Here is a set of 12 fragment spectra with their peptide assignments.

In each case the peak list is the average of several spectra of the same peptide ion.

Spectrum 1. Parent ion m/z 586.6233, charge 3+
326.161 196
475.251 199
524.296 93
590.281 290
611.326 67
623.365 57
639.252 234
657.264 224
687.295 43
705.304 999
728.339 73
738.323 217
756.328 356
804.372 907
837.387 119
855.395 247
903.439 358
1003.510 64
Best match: EDSPIDVVVVN(deam)DSGGVR - 90%
Mods: deamidation on N11
Annotated peaks: 326.16 internal-PID; 475.25 y_5; 524.30 internal-PIDVV; 590.28 y_6; 623.37 internal-PIDVVV; 639.25 b_6-H2O; 657.26 b_6; 687.30 y_7-H2O; 705.30 y_7; 728.34 a_7; 738.32 b_7-H2O; 756.33 b_7; 804.37 y_8; 837.39 b_8-H2O; 855.40 b_8; 903.44 y_9

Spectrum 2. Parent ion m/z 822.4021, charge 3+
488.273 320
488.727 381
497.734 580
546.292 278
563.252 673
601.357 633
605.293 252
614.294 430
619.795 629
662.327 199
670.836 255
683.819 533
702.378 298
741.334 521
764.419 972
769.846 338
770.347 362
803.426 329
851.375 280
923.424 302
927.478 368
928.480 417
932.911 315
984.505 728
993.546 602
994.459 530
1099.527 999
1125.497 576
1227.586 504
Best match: GLHHDYVTAMLQDGYYLEALR - 99%
Mods: none
Annotated peaks: 488.27 y_4; 488.73 b_9-H2O++; 497.73 b_9++; 563.25 b_10++; 601.36 y_5; 605.29 y_10-H2O++; 614.29 y_10++; 619.80 b_11++; 662.33 y_11-NH3++; 670.84 y_11++; 683.82 b_12++; 741.33 b_13++; 764.42 y_6; 769.85 b_14++; 770.35 b_14++ isotope; 851.38 b_15++; 923.42 b_8; 927.48 y_7; 928.48 y_7 isotope; 932.91 b_16++; 984.51 y_8; 994.46 b_9; 1099.53 y_9; 1125.50 b_10; 1227.59 y_10

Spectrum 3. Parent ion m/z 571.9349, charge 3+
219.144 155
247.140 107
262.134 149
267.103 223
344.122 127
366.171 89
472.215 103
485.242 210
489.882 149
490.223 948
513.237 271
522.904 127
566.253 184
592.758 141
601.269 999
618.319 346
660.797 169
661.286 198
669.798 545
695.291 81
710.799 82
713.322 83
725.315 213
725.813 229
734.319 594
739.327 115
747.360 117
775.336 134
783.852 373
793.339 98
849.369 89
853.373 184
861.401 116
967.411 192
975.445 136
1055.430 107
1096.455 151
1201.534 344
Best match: FVEHPENNEKPMDK - 99%
Mods: none
Annotated peaks: 219.14 a_2; 247.14 b_2; 262.13 y_2; 267.10 internal-EH; 344.12 internal-PMD; 366.17 internal-VEH; 472.22 y_4-H2O; 485.24 a_4; 489.88 y_12+++; 490.22 y_4; 513.24 b_4; 522.90 y_13+++; 566.25 precursor-NH3+++; 592.76 y_10-NH3++; 601.27 y_10++; 618.32 y_5; 660.80 y_11-H2O++; 669.80 y_11++; 725.32 y_12-H2O++; 725.81 y_12-NH3++; 734.32 y_12++; 739.33 b_6; 747.36 y_6; 775.34 b_13-H2O++; 783.85 y_13++; 853.37 b_7; 861.40 y_7; 967.41 b_8; 975.45 y_8; 1096.46 b_9; 1201.53 y_10

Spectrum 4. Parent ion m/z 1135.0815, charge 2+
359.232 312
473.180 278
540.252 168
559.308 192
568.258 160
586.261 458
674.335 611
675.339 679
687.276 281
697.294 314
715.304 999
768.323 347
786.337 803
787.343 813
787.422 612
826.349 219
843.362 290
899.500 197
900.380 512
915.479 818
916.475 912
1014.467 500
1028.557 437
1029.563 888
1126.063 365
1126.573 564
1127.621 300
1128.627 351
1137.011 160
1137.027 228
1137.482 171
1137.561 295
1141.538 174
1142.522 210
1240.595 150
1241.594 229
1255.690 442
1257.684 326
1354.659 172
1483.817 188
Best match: EVEDLEAGGIQ(deam)VIQIDEAALR - 90%; EVEDLEAGGIQVIQ(deam)IDEAALR - 5%
The site of the modification is ambiguous.
Mods: deamidation on Q11
Annotated peaks for the first candidate: 359.23 y_3; 473.18 b_4; 559.31 y_5; 568.26 b_5-H2O; 586.26 b_5; 674.34 y_6; 697.29 b_6-H2O; 715.30 b_6; 768.32 b_7-H2O; 786.34 b_7; 787.34 b_7 isotope; 787.42 y_7; 843.36 b_8; 900.38 b_9; 915.48 y_8; 916.48 y_8 isotope; 1028.56 y_9; 1126.06 precursor-H2O++; 1126.57 precursor-NH3++; 1127.62 y_10; 1128.63 y_10 isotope; 1142.52 b_11; 1241.59 b_12; 1354.66 b_13; 1483.82 y_14

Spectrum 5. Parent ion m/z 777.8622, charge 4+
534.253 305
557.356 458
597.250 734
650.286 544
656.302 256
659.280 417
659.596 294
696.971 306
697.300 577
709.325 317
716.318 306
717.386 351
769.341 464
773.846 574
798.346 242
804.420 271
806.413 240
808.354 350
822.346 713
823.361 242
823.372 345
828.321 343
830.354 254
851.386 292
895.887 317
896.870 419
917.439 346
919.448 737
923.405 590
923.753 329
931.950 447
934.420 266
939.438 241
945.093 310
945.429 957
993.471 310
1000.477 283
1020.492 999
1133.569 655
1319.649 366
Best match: FQHDNGEGPEHGLSHFWLTDSC(cam)PLTVK - 90%
Mods: carbamidomethylation on C22
Annotated peaks: 534.25 internal-PEHGL; 557.36 y_5; 597.25 b_16+++; 659.28 b_17+++; 696.97 b_18+++; 697.30 b_18+++ isotope; 717.39 y_6; 804.42 y_7; 828.32 b_7; 919.45 y_8; 945.09 y_25+++; 945.43 y_25+++ isotope; 1020.49 y_9; 1133.57 y_10; 1319.65 y_11

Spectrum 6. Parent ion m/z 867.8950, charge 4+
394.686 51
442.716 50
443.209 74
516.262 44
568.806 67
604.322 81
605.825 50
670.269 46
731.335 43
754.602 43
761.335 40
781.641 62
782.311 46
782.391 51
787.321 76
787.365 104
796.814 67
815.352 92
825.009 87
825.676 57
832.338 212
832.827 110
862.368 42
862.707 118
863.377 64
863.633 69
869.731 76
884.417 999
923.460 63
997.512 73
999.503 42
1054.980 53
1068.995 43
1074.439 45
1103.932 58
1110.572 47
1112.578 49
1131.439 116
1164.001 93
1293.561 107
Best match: GMPHSN(deam)GDLHDDPFAAPADSNGGPILPPPTEMGR - 90%
Mods: deamidation on N6
Annotated peaks: 442.72 y_8++; 604.32 y_11++; 787.37 y_7; 796.81 b_15++; 832.34 b_16++; 832.83 b_16++ isotope; 862.37 b_26+++; 862.71 b_26+++ isotope; 863.38 precursor-H2O++++; 863.63 precursor-NH3++++; 884.42 y_8; 997.51 y_9; 1074.44 b_21++; 1110.57 y_10; 1131.44 b_23++

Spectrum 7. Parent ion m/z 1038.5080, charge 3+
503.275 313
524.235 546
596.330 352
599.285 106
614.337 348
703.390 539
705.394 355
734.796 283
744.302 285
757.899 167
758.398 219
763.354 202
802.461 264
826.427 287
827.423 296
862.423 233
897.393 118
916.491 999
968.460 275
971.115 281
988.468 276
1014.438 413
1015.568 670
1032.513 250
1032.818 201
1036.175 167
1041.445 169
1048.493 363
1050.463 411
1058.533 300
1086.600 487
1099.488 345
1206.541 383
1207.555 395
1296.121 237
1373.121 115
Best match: EHASVPFDDQC(cam)SILEK(ac)EAVNVSLENLK - 90%
Mods: carbamidomethylation on C11 and acetylation on K16
Annotated peaks: 503.28 y_4; 524.24 b_5; 703.39 y_6; 734.80 b_13-H2O++; 757.90 y_13++; 758.40 y_13++ isotope; 802.46 y_7; 916.49 y_8; 1014.44 b_17++; 1015.57 y_9; 1032.82 precursor-NH3+++; 1041.45 b_18-NH3++; 1058.53 y_18++; 1086.60 y_10; 1099.49 b_19++

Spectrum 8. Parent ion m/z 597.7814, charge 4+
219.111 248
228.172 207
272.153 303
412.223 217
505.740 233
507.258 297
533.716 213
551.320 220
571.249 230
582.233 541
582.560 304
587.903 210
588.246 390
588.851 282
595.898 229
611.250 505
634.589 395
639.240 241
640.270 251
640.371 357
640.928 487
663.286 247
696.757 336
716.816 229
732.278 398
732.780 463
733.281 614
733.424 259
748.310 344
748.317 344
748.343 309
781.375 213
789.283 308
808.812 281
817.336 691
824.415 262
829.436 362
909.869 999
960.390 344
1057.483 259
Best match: EILLTGQGLADHDNYHEFC(cam)R - 90%
Mods: carbamidomethylation on C19
Annotated peaks: 272.15 internal-LTG; 587.90 y_14+++; 588.25 y_14+++ isotope; 611.25 y_4; 639.24 y_9++; 696.76 y_10++; 732.28 y_11++; 732.78 y_11++ isotope; 733.28 y_11++ 2nd isotope; 748.32 y_5; 808.81 y_13-NH3++; 817.34 y_13++; 909.87 y_15++; 960.39 y_16++

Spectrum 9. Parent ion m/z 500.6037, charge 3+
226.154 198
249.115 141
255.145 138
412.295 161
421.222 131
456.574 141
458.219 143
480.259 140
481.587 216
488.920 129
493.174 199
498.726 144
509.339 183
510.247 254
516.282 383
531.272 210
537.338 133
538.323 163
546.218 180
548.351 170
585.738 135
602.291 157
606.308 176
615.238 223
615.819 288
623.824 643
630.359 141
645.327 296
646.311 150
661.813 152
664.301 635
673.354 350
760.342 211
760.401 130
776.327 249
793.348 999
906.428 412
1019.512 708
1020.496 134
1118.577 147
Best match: GPVGAVLLENEHHK - 99%
Mods: none
Annotated peaks: 226.15 a_3; 421.22 y_3; 481.59 y_13+++; 537.34 internal-PVGAVL; 623.82 y_11++; 664.30 y_5; 673.35 y_12++; 776.33 y_6-NH3; 793.35 y_6; 906.43 y_7; 1019.51 y_8; 1118.58 y_9

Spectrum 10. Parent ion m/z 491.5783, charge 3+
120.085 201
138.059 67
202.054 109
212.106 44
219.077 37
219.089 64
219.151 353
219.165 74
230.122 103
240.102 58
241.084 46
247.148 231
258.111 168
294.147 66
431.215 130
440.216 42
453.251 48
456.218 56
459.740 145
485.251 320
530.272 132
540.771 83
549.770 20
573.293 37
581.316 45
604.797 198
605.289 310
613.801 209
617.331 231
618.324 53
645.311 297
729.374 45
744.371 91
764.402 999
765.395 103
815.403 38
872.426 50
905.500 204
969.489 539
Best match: FVQEPGAVDVHM(ox)K - 99%
Mods: oxidation on M12
Annotated peaks: 120.09 a_1; 219.15 a_2; 240.10 internal-QE-H2O; 247.15 b_2; 258.11 internal-QE; 294.15 y_2; 431.22 y_3; 440.22 internal-PGAVD; 453.25 y_9-CH4SO++; 485.25 y_9++; 530.27 y_4; 540.77 y_10-H2O++; 549.77 y_10++; 581.32 y_5-CH4SO; 604.80 y_11-H2O++; 605.29 y_11-NH3++; 613.80 y_11++; 645.31 y_5; 729.37 b_7; 744.37 y_6; 815.40 y_7; 872.43 y_8; 905.50 y_9-CH4SO; 969.49 y_9

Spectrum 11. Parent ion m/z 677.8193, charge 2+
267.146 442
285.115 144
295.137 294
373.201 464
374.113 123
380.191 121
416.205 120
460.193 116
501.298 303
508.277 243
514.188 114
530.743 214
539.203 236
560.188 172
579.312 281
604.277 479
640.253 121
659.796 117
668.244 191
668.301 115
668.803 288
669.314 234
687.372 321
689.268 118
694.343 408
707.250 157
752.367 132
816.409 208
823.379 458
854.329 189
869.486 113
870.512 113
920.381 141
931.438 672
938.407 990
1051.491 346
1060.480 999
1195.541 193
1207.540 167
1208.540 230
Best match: FFEDEWKPEK - 99%
Mods: none
Annotated peaks: 267.15 a_2; 295.14 b_2; 373.20 y_3; 374.11 internal-EDE; 501.30 y_4; 530.74 y_8++; 539.20 b_4; 560.19 internal-EDEW; 604.28 y_9++; 640.25 a_5; 668.24 b_5; 668.80 precursor-H2O++; 669.31 precursor-NH3++; 687.37 y_5; 816.41 y_6; 854.33 b_6; 931.44 y_7; 1060.48 y_8; 1207.54 y_9; 1208.54 y_9 isotope

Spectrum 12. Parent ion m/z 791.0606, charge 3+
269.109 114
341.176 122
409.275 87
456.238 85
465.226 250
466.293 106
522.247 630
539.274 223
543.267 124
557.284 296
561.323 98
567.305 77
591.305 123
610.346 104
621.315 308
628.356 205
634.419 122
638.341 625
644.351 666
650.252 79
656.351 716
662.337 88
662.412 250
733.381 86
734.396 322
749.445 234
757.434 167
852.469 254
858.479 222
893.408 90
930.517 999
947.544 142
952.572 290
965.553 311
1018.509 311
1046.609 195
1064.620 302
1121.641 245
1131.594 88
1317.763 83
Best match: FTASAIAAC(cam)FAEIC(cam)TIPLDTAK - 90%
Mods: carbamidomethylation on C9 and carbamidomethylation on C14
Annotated peaks: 591.31 b_6; 644.35 y_6; 662.34 b_7; 733.38 b_8; 757.43 y_7; 858.48 y_8; 893.41 b_9; 1018.51 y_9; 1131.59 y_10

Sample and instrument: The origin of the sample is Zea mays. The technique used to fragment the peptides was CID.